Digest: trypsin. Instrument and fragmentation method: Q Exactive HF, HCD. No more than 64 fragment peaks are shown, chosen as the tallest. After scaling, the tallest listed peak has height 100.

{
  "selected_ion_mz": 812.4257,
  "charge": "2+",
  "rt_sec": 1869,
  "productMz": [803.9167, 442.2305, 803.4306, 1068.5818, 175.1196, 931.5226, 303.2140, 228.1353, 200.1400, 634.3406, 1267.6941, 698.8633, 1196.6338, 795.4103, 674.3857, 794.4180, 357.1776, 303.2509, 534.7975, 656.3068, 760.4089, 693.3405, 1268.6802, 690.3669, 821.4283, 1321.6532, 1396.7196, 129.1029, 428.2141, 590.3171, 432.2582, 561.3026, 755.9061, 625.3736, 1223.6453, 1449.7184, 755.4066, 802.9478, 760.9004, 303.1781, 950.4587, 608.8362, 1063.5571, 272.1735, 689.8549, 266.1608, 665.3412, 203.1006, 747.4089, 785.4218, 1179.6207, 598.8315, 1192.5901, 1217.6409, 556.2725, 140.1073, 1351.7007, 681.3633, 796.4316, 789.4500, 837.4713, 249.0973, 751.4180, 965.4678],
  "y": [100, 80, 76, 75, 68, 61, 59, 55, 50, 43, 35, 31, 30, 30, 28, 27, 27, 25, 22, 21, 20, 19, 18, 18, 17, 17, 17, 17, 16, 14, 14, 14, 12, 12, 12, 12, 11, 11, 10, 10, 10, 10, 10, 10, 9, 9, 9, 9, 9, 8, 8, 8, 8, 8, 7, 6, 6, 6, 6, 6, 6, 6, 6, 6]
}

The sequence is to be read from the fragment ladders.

The neutral mass of the precursor (m/z 812.4257, 2+) is 1622.837 Da.

y series, C-terminal end first, starting from the mass of water plus a proton (19.018):
y1 175.1196: +156.1018 = R
y2 303.2140: +128.0944 = K
y3 432.2582: +129.0442 = E
y4 561.3026: +129.0444 = E
y5 674.3857: +113.0831 = L/I
y6 803.4306: +129.0449 = E
y7 931.5226: +128.0920 = K
y8 1068.5818: +137.0592 = H
y9 1196.6338: +128.0520 = Q
y11 1396.7196: +200.0858 = a gap (could be A + E, in either order)
Taking the last y ion from MH+ leaves 227.12 = a gap (could be A + R, or L/I + N, or Q + V, in either order)

b ladder as read from the N-terminus, with a proton (1.007) as the base:
b2 228.1353: +227.1280 = a gap (could be A + R, or L/I + N, or Q + V, in either order)
b3 357.1776: +129.0423 = E
b4 428.2141: +71.0365 = A
b5 556.2725: +128.0584 = Q
b6 693.3405: +137.0680 = H
b7 821.4283: +128.0878 = K
b8 950.4587: +129.0304 = E
b9 1063.5571: +113.0984 = L/I
b10 1192.5901: +129.0330 = E
b12 1449.7184: +257.1283 = a gap (could be A + W, or E + K, in either order)
Subtracting water and the last b ion from MH+: 156.12 = R

What the steps support is [227.1280]EAQHKELEEKR; they leave the rest open. Any L could be I.

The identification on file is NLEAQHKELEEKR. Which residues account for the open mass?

227.1280: NL, 227.127 by calculation
The whole peptide comes to 1622.838 Da, against 1622.837 measured.

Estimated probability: 0.99
Peak labels: {"175.1196": "y1", "200.1400": "a2", "228.1353": "b2", "266.1608": "int(HK)", "303.2140": "y2", "357.1776": "b3", "428.2141": "b4", "432.2582": "y3", "442.2305": "int(LEAQ)", "534.7975": "y8++", "556.2725": "b5", "561.3026": "y4", "590.3171": "y9-NH3++", "598.8315": "y9++", "634.3406": "y10++", "665.3412": "a6", "674.3857": "y5", "689.8549": "y11-H2O++", "693.3405": "b6", "698.8633": "y11++", "755.4066": "y12++", "755.9061": "y12++ M+1", "785.4218": "y6-H2O", "803.4306": "y6", "803.9167": "precursor-NH3++", "821.4283": "b7", "931.5226": "y7", "950.4587": "b8", "1063.5571": "b9", "1068.5818": "y8", "1179.6207": "y9-NH3", "1192.5901": "b10", "1196.6338": "y9", "1267.6941": "y10", "1321.6532": "b11", "1396.7196": "y11", "1449.7184": "b12"}